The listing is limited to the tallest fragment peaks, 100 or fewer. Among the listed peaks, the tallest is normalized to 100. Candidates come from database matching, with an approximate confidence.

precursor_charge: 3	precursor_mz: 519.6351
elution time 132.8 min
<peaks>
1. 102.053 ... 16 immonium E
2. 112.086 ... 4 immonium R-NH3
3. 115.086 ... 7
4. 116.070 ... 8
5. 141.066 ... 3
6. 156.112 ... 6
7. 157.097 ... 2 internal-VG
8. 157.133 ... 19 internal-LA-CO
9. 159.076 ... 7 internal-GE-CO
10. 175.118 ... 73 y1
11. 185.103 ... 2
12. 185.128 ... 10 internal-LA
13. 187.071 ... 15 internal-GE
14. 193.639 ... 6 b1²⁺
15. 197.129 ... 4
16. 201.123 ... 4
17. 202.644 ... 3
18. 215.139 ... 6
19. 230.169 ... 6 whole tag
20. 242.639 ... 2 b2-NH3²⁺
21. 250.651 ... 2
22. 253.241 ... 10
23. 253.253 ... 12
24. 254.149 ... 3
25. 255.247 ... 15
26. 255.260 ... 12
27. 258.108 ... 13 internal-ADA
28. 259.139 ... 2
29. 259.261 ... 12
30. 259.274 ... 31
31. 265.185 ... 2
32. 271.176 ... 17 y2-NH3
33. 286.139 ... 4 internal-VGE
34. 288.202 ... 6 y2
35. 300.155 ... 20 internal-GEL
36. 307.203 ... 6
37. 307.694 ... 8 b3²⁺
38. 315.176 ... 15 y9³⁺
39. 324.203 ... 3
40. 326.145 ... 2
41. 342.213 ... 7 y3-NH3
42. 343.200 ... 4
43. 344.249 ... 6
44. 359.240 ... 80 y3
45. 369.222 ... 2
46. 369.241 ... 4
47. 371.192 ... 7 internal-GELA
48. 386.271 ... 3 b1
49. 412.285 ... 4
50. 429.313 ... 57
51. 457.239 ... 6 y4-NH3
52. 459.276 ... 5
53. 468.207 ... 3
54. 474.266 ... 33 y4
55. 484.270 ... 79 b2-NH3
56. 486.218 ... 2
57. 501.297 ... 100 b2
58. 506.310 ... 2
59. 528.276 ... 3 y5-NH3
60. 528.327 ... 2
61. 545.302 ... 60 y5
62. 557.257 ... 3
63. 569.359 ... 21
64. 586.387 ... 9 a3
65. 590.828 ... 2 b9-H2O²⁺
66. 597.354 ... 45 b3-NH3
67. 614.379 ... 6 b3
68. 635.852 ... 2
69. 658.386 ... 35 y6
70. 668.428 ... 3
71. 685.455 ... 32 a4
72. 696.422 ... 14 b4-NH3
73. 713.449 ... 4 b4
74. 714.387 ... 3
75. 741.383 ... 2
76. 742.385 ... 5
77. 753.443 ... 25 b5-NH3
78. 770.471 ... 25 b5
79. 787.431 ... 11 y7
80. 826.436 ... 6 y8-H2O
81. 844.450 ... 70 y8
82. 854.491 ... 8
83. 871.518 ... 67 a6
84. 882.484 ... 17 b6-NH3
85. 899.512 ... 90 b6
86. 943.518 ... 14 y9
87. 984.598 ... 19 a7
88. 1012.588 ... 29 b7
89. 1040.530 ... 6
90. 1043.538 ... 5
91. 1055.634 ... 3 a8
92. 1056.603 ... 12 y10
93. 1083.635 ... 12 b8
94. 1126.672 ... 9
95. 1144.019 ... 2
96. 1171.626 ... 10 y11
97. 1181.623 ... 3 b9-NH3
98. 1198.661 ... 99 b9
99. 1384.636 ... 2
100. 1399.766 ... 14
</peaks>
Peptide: [TMT6plex]-RDIVGELADAIR
Estimated probability: 0.50
Next best: [TMT6plex]-RDLVGELADAIR (confidence 0.50)
Precursor neutral mass: 1555.883 Da

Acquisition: Taxonomy: Mytilus galloprovincialis. Experimental condition: material: oocytes; multiplexed conditions: seawater control, DMSO 1.5 M, ethylene glycol 1.5 M, each cryoprotectant with flash freezing or monitored slow freezing; fraction: 5. Protease: trypsin. MS used: LTQ Orbitrap Elite.